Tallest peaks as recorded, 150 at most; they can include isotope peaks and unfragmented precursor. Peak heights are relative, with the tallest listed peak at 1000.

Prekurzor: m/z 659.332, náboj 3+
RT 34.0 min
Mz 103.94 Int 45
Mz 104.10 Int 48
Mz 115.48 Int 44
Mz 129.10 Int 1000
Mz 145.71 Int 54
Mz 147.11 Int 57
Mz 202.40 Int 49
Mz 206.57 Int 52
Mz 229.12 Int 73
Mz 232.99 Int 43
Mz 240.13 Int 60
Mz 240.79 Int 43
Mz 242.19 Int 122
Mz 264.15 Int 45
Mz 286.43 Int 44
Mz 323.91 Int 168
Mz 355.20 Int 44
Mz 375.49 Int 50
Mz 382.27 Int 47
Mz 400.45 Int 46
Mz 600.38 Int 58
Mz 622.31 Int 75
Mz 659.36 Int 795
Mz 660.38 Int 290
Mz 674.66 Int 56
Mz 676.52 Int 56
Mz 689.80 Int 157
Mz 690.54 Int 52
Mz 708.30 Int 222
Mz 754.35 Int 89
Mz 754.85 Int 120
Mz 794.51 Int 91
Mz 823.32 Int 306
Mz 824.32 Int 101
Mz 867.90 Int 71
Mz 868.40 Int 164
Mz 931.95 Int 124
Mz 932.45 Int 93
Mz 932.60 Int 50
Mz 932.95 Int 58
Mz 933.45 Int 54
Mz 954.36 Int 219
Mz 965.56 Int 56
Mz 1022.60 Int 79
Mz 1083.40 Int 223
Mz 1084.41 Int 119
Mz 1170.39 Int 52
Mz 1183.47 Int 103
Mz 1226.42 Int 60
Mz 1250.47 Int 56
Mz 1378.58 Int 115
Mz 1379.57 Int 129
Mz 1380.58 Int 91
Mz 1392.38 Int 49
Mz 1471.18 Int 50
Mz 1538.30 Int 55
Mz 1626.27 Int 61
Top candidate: IKVEKPVVEMDGDEMTR (confidence 99%)
Chemical formula: C83H142N22O29S2
Calculated mass: 1974.9754 Da
Backbone bonds with an ion: 8 of 16
From protein: Isocitrate dehydrogenase [NADP], mitochondrial (Idh2, P54071)
Position in protein: 44-60
Protein's organism: Mus musculus
Measured neutral mass: 1974.974 Da
Ions assigned: 708.30 = y(6)+, 823.32 = y(7)+, 954.36 = y(8)+, 1083.40 = y(9)+, 1378.58 = y(12)+, 689.80 = y(12)++, 867.90 = y(15)++, 931.95 = y(16)++, 242.19 = b(2)+, 794.51 = b(7)+, 355.20 = EKP internal, 824.32 = y(7)+ M+1, 932.45 = y(16)++ M+1, 932.95 = y(16)++ M+2, 933.45 = y(16)++ M+3, 1084.41 = y(9)+ M+1, 1379.57 = y(12)+ M+1, 1380.58 = y(12)+ M+2

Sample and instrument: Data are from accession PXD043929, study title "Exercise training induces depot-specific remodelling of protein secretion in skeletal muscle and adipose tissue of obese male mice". Sample species: Mus musculus. Whole EDL and soleus muscles or 20-30 mg adipose explants incubated 4 h in carbogenated serum-free EX-CELL 325 PF CHO medium; medium centrifuged 300 x g and supernatant analysed by LC-MS/MS on LTQ Orbitrap Elite or Q Exactive HF. enzyme=trypsin.